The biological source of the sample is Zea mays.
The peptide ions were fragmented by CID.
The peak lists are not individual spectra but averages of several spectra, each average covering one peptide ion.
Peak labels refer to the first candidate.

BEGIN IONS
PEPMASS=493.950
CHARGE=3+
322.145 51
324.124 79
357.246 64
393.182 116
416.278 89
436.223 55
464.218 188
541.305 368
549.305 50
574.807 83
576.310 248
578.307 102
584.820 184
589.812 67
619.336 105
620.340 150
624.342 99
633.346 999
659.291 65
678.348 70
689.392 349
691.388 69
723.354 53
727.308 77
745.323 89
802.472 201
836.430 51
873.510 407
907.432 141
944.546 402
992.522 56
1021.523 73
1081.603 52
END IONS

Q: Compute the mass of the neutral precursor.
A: The calculation (m/z − 1.00728) × 3 returns 1478.828 Da.

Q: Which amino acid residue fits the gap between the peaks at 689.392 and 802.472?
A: The two peaks differ by 113.080; this matches leucine or isoleucine (L/I), residue mass 113.084.

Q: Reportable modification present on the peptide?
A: Yes. To report: carbamidomethylation on C10.

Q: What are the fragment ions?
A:
| m/z | ion |
|---|---|
| 416.278 | y4 |
| 576.310 | y5 |
| 689.392 | y6 |
| 802.472 | y7 |
| 873.510 | y8 |
| 944.546 | y9 |
| 1081.603 | y10 |
| 541.305 | y10++ |
| 584.820 | y11++ |
| 633.346 | y12++ |
| 678.348 | b7 |
| 624.342 | y12-H2O++ |
| 322.145 | int. PSH |
| 393.182 | int. PSHA |
| 464.218 | int. PSHAA |

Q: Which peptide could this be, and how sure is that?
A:
1. TLPSHAAILC[Carbamidomethyl]GLVK | confident

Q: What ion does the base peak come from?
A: At m/z 633.346: y12++, corresponding to the last 12 residues (PSHAAILCGLVK), charge 2+.